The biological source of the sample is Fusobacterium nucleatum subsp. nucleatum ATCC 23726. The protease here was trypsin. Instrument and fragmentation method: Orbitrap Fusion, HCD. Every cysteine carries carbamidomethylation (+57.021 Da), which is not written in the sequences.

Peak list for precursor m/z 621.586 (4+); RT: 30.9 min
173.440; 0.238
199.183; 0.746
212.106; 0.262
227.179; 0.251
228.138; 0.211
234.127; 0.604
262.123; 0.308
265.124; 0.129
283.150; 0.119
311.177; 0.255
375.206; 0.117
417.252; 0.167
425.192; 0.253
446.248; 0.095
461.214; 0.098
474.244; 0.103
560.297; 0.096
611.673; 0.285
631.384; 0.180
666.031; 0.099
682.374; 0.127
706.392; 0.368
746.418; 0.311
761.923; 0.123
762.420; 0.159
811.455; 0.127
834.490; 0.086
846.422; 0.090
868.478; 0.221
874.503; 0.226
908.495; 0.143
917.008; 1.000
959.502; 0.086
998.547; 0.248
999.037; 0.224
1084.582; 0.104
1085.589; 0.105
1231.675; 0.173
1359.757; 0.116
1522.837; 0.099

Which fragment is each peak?
199.183 (a2), 212.106 (int PN), 227.179 (b2), 228.138 (int LN), 234.127 (int NF-CO), 262.123 (int NF), 311.177 (int PNV), 375.206 (int LNF), 417.252 (y4), 425.192 (int NFY), 474.244 (int YPNV), 611.673 (y16+++), 631.384 (y6), 666.031 (y17+++), 746.418 (y7), 761.923 (y13++), 762.420 (y13++ isotope), 811.455 (y14++), 868.478 (y15++), 874.503 (y8), 908.495 (y16-NH3++), 917.008 (y16++), 998.547 (y17++), 1231.675 (y11), 1359.757 (y12), 1522.837 (y13)

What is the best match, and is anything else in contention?
ILNFYPNVYKDEIKDTIGNVK (confident)

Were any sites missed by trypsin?
Count: 2. Location: after K10 and K14.